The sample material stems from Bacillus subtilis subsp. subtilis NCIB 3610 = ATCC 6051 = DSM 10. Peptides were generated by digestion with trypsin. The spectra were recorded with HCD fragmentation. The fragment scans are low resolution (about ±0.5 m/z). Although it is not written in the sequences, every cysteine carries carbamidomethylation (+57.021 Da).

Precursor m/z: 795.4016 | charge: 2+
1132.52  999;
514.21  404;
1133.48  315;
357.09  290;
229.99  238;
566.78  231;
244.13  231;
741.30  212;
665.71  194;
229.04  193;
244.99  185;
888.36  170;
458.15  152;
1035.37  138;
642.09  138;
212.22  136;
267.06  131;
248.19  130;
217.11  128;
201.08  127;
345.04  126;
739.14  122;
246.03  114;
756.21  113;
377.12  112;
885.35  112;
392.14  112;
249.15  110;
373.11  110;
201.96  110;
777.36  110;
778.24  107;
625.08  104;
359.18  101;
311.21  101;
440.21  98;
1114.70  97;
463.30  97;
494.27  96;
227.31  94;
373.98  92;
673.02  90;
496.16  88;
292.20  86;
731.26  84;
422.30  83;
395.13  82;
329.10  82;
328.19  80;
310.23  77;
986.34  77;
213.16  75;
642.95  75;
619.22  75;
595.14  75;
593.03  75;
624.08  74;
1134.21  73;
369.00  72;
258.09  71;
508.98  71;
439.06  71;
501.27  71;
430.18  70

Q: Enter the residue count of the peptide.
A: The peptide is 13 residues long.

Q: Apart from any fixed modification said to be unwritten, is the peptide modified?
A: None to report.

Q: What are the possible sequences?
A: LDQTPFFVQHETK - very high

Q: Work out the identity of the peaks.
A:
y9+	1132.52
y4+	514.21
y9+ isotope	1133.48
b3+	357.09
y9++	566.78
y6+	741.30
b2+	229.04
y7+	888.36
b4+	458.15
y8+	1035.37
y2+	248.19
a2+	201.08
y3+	377.12
b4-H2O+	440.21
y4-H2O+	496.16
a3+	329.10
y5-H2O+	624.08
a4+	430.18